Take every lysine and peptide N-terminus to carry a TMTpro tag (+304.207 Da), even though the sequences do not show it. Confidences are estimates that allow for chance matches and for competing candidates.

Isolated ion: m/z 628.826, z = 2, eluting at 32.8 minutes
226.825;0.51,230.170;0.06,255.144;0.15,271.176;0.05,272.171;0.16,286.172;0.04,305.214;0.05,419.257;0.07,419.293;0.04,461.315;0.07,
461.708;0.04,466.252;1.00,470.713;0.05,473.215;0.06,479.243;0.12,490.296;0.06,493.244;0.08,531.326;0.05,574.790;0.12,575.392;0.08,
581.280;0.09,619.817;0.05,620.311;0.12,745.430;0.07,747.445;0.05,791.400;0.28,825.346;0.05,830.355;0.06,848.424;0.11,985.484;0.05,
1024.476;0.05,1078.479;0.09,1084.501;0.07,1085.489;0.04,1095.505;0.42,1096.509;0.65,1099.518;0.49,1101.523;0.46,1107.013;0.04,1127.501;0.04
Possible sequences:
* NAWDGHPR	0.99
PTMs: only the fixed ones
Molecular formula: C49[13C]7H82N16[15N]2O15
Taxon: Bdellovibrio bacteriovorus
Neutral mass: 1255.637 Da
Order not fixed by the main ion series: P7-R8
Fragment assignments: y2 at 272.171; y4 at 466.252; y5 at 581.280; b1 at 419.257; b2 at 490.296; b4 at 791.400; b5 at 848.424; b6 at 985.484; b6(2+) at 493.244; y2-NH3 at 255.144; precursor-H2O(2+) at 619.817; precursor-NH3(2+) at 620.311; intact tag at 305.214

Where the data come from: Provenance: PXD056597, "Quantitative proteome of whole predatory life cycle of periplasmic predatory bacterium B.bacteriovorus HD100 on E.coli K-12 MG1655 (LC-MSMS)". Organism: Bdellovibrio bacteriovorus HD100. Sample details: strain: HD100 and K-12 MG1655; material: cell pellet; genotype: wild type; medium: Ca/HEPES buffer. Digestion enzyme: trypsin. MS instrument: Orbitrap Fusion Lumos.